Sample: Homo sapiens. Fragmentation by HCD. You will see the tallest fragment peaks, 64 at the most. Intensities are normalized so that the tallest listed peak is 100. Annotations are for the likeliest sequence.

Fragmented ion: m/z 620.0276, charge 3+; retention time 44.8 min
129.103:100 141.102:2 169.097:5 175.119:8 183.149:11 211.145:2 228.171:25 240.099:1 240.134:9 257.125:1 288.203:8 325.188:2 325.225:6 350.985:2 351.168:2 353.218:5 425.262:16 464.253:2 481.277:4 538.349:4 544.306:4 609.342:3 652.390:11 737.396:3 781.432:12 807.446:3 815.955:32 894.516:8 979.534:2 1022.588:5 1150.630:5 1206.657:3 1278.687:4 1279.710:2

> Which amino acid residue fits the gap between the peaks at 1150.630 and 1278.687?
A difference of 128.057 is observed; it matches glutamine (Q), residue mass 128.059.

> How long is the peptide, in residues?
Length: 16 residues.

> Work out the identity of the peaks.
y14++ 815.955 | b2 228.171 | y3 425.262 | y6 781.432 | y5 652.390 | int PAA 240.134 | y2 288.203 | y7 894.516 | y1 175.119 | b3 325.225 | int PA 169.097 | int PAAL 353.218 | y9 1150.630 | y14+++ 544.306 | int PAALQ 481.277 | y4 538.349 | y10 1278.687 | y14-NH3++ 807.446 | int PA-CO 141.102 | b2-NH3 211.145 | int QQ 257.125

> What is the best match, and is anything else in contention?
VKPAALQQQLENIHLR (confidence 99%)